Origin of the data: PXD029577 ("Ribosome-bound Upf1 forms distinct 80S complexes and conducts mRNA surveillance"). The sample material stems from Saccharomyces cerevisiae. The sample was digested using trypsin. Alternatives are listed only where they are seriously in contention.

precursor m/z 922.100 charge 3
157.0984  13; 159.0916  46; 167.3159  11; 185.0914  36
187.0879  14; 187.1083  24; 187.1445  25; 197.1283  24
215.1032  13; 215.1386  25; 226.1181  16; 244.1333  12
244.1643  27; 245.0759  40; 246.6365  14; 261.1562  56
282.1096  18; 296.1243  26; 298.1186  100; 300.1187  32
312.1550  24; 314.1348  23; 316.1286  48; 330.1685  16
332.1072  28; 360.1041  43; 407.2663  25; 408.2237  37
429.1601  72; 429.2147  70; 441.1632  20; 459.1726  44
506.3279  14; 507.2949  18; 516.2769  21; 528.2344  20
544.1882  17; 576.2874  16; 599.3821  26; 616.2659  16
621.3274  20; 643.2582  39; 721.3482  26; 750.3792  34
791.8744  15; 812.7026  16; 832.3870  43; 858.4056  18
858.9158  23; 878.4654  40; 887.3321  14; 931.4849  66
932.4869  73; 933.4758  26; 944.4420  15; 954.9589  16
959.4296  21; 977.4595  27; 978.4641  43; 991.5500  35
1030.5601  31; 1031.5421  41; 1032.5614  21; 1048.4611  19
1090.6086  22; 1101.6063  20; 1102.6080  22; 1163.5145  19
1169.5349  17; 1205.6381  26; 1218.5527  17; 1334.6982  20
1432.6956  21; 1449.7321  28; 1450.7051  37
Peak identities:
y2 261.1562
y3 408.2237
y4 507.2949
y5 621.3274
y6 750.3792
y7 878.4654
y8 991.5500
y9 1090.6086
y10 1205.6381
y11 1334.6982
y12 1449.7321
y20++ 1169.5349
b2 215.1386
b3 330.1685
y2-NH3 244.1333
y12-NH3 1432.6956
b2-H2O 197.1283
b3-H2O 312.1550
a2 187.1445
int(DPS-H2O) 282.1096
int(TDP-H2O) 296.1243
int(DPS) 300.1187
int(TDP) 314.1348
int(SED) 332.1072
int(DED) 360.1041
int(DPSE) 429.1601
int(EDVD) 459.1726
int(PSEDVD) 643.2582
Leading candidate: LTDPSEDVDEDVDEDVLKENVFNK (90%)
Modified residues: none
Explained intensity: 39%
Cleavages seen: 14 of 23
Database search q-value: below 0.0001
Residues whose order the peaks leave open: L1-T2, S5-V12, N23-K24